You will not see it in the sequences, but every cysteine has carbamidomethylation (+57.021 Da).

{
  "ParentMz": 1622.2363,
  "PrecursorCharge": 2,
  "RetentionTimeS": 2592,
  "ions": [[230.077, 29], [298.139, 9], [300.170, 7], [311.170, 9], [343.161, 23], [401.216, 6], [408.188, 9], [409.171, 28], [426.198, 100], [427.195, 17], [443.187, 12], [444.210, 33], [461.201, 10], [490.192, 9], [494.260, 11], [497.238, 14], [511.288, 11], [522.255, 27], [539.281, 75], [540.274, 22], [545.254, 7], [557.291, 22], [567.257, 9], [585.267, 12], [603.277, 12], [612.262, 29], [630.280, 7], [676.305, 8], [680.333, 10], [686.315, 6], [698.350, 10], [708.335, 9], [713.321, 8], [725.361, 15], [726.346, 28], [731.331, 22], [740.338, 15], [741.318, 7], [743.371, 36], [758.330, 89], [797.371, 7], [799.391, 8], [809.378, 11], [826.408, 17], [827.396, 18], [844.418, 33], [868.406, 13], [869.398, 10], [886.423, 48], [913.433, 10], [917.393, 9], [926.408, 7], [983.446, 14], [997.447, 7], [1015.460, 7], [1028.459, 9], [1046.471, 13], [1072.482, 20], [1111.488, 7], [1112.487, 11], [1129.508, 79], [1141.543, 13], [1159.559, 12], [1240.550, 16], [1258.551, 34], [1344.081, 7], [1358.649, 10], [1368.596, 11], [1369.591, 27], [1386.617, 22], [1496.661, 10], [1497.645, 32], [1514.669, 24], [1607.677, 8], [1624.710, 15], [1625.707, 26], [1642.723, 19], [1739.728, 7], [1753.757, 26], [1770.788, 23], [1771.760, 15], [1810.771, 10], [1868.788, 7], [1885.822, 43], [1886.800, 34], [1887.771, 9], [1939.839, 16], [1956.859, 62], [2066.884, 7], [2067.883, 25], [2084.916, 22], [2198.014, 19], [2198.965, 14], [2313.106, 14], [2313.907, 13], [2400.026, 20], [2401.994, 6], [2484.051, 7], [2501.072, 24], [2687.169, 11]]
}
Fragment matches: 230.077 -> b2, 298.139 -> int. PAE, 300.170 -> int. LW, 343.161 -> b3, 401.216 -> int. TLW, 426.198 -> b4-H2O, 443.187 -> y4-H2O, 444.210 -> b4, 461.201 -> y4, 490.192 -> int. WTSD, 497.238 -> int. PAEQA, 539.281 -> b5-H2O, 540.274 -> b5-NH3, 557.291 -> b5, 612.262 -> int. PAEQAD, 725.361 -> b6-H2O, 726.346 -> b6-NH3, 741.318 -> y7-NH3, 743.371 -> b6, 758.330 -> y7, 826.408 -> b7-H2O, 827.396 -> b7-NH3, 844.418 -> b7, 868.406 -> y8-H2O, 869.398 -> y8-NH3, 886.423 -> y8, 913.433 -> b8-H2O, 997.447 -> y9-H2O, 1015.460 -> y9, 1028.459 -> b9-H2O, 1046.471 -> b9, 1072.482 -> y10, 1111.488 -> y11-H2O, 1112.487 -> y11-NH3, 1129.508 -> y11, 1141.543 -> b10-H2O, 1159.559 -> b10, 1240.550 -> y12-H2O, 1258.551 -> y12, 1344.081 -> y24++, 1358.649 -> b12, 1368.596 -> y13-H2O, 1369.591 -> y13-NH3, 1386.617 -> y13, 1496.661 -> y14-H2O, 1497.645 -> y14-NH3, 1514.669 -> y14, 1624.710 -> y15-H2O, 1625.707 -> y15-NH3, 1642.723 -> y15, 1753.757 -> y16-NH3, 1770.788 -> y16, 1868.788 -> y17-NH3, 1885.822 -> y17, 1939.839 -> y18-NH3, 1956.859 -> y18, 2066.884 -> y19-H2O, 2067.883 -> y19-NH3, 2084.916 -> y19, 2198.014 -> y20, 2400.026 -> y22, 2484.051 -> y23-NH3, 2501.072 -> y23, 2687.169 -> y24
Top candidate: DNLTLWTSDLQADQQQQEGGEKPAEQADQ
Probability correct: 99%
Modified residues: none
Mass error: -0.6 ppm
Intensity explained: 77%
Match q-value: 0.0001
Source protein: 14-3-3 protein (TGGT1_263090, A0A125YLJ3)
Protein positions: 295-323
Neutral mass: 3242.458 Da
Order taken from the database: D1-N2, S8-D9, P23-E25, Q26-Q29

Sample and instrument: Biological source: Toxoplasma gondii GT1. Recorded for this sample: material: tachyzoites. The digestion used trypsin. MS instrument: Q Exactive.